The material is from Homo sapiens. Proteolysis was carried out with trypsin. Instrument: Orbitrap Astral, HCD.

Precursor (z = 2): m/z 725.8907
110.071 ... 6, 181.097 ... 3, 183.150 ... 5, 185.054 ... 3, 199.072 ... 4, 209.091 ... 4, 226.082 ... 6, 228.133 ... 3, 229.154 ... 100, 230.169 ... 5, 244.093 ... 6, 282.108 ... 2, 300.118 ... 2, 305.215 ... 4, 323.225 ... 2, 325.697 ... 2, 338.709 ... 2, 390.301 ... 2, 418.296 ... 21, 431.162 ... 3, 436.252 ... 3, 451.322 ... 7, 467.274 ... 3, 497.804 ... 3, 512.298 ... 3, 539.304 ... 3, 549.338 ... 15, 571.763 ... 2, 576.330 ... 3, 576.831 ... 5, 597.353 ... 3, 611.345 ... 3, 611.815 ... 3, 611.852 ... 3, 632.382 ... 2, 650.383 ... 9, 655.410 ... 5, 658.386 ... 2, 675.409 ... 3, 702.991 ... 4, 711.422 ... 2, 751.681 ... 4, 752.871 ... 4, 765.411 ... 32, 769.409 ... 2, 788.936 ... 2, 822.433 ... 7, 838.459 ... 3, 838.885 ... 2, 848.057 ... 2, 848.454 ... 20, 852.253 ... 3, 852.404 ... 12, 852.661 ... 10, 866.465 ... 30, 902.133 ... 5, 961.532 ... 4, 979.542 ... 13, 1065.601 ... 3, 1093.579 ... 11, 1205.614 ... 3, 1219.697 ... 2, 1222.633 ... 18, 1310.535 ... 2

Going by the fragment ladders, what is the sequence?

The precursor is at m/z 725.8907, its charge is 2+, and its neutral mass is 1449.767 Da.

b ions, from the N-terminus, starting at a proton (1.007):
b1 418.296: +417.289 = L/I with the terminal +304.21
b2 549.338: +131.042 = M
b3 650.383: +101.045 = T
b4 765.411: +115.028 = D
b5 866.465: +101.054 = T
b6 979.542: +113.077 = L/I
b7 1093.579: +114.037 = N
b8 1222.633: +129.054 = E
(MH+ - H2O) less the final b ion: 210.13 = a gap that fits L/I + P (order open)

Combined: [+304.2071]-LMTDTLNE[210.13 Da]. These steps give only the mass of each gap. Any L could be I.

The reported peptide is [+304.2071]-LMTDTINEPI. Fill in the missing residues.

PI weighs 210.137, for the gap of 210.13.
Total: 1449.771 Da calculated, 1449.767 Da from the precursor.

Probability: 99%
What each peak is: y2 229.15 | b4 765.41 | b5 866.47 | b1 418.30 | b5-H2O 848.45 | b8 1222.63 | b2 549.34 | b6 979.54 | b7 1093.58 | b3 650.38 | int(NE) 244.09 | int(NE-H2O) 226.08 | b6-H2O 961.53 | whole tag 305.22 | b8-NH3 1205.61 | a5 838.46 | int(IN) 228.13 | b3-H2O 632.38 | a1 390.30